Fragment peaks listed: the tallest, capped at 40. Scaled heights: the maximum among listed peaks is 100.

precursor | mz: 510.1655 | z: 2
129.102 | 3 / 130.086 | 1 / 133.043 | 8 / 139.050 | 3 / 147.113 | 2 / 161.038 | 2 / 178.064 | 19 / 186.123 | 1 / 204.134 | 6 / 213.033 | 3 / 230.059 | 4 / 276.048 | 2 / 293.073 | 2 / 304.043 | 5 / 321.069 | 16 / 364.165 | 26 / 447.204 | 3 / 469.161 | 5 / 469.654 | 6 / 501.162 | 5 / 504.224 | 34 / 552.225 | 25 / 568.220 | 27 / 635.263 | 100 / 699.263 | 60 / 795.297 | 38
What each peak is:
y1-H2O: 129.102
y1-NH3: 130.086
a1: 133.043
y1: 147.113
y2-H2O: 186.123
y2: 204.134
a2: 293.073
b2: 321.069
y3: 364.165
y4-CH4SO: 447.204
p-H2O²⁺: 501.162
y5-CH4SO: 504.224
y5: 568.220
y6-CH4SO: 635.263
y6: 699.263
y7-CH4SO: 795.297
Peptide: C(cam)C(cam)MGM(ox)C(cam)GK
Estimated probability: 55%
Alternative assignments: C(cam)C(cam)M(ox)GMC(cam)GK (40%)
The site of the modification is ambiguous.
Source protein: Antileukoproteinase (SLPI, P03973)
Organism: Homo sapiens
Measured neutral mass: 1018.316 Da

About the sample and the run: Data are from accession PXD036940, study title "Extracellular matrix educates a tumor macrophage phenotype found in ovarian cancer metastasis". Sample from Homo sapiens. Decellularized tissue sections; ECM enriched, solubilized in 8 M urea, reduced, alkylated, Lys-C and trypsin digested; label-free nanoUPLC-MS/MS (Orbitrap), Mascot search. The digestion used trypsin. Spectrometer: Q Exactive.